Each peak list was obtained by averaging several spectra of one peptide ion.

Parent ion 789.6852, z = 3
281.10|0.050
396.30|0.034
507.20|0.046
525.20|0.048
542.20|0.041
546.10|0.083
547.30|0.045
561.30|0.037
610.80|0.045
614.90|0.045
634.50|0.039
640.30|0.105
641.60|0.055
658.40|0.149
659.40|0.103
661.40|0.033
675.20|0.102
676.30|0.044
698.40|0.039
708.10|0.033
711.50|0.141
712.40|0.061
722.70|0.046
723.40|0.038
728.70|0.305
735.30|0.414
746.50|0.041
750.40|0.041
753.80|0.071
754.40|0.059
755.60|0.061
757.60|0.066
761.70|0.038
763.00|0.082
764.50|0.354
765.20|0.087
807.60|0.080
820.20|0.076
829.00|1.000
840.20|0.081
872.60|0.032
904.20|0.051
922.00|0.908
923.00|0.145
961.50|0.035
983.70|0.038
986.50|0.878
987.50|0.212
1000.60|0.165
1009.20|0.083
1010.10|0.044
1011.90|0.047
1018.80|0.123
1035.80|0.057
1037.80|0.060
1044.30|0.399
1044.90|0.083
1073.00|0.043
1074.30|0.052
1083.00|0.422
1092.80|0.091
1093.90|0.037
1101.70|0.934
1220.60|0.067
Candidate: TTEDLGHSIHEPPLEWEDDF [99%]
Modified residues: none; Calculated mass: 2366.0339 Da; Matched intensity: 65%; Protein's organism: Schizosaccharomyces pombe; Residues the ladder does not order: D4-H7, S8-H10, P12-L14
Peaks accounted for:
y2 281.10
y3 396.30
y4 525.20
y5 711.50
y6 840.20
y13^2 807.60
y17^2 1018.80
y18^2 1083.00
b7 754.40
b10^2 546.10
b11 1220.60
b11^2 610.80
b14^2 764.50
b15^2 829.00
b16^2 922.00
b17^2 986.50
b17^3 658.40
b18^2 1044.30
b19^2 1101.70
y4-H2O 507.20
b5-H2O 542.20
b19-H2O^2 1092.80
y5 M+1 712.40

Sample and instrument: Species: Schizosaccharomyces pombe. For these spectra the fragmentation method was CID. MS2 resolution: low (0.5 m/z tolerance).